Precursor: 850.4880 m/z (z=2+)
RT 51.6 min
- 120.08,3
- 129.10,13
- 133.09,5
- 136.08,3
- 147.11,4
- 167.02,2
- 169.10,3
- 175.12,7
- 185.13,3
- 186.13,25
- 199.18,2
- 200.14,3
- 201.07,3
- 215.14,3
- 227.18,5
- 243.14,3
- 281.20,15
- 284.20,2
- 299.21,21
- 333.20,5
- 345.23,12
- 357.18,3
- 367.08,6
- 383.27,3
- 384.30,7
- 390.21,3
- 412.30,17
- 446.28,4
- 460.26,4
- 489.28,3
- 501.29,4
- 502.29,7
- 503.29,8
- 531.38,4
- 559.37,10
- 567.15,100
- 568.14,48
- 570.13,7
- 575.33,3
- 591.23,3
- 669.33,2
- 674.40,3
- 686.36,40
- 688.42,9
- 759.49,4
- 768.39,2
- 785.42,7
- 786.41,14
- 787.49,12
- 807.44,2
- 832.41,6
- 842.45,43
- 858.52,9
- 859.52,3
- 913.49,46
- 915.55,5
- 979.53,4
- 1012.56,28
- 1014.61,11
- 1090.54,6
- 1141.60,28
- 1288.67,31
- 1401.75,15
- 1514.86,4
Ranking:
#1 GKILFEVAGVPEDVAR	near certain
Modifications: none | Calculated monoisotopic mass: 1698.9305 Da | Share of listed intensity explained: 62% | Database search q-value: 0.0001 | Observed mass: 1698.961 Da | Order not shown by the fragments: G1-K2, P11-E12, V14-A15
Peak identities: 913.49 y9, 842.45 y8, 686.36 y6, 1288.67 y12, 1141.60 y11, 1012.56 y10, 186.13 b2, 299.21 b3, 412.30 b4, 281.20 b3-H2O, 1401.75 y13, 787.49 b7, 345.23 y3, 1014.61 b10, 559.37 b5, 688.42 b6, 858.52 b8, 503.29 internal ILFE, 175.12 y1, 785.42 y7, 384.30 a4, 915.55 b9, 227.18 internal IL, 531.38 a5, 460.26 y4, 759.49 a7, 1514.86 y14, 120.08 imm(F), 390.21 internal LFE, 357.18 internal EVAG, 169.10 b2-NH3, 489.28 internal LFEV, 199.18 internal IL-CO, 669.33 y6-NH3, 768.39 y7-NH3

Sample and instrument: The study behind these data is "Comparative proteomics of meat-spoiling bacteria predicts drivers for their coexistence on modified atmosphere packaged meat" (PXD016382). Protease for the digest: trypsin. Recorded with HCD fragmentation (instrument: Q Exactive HF-X).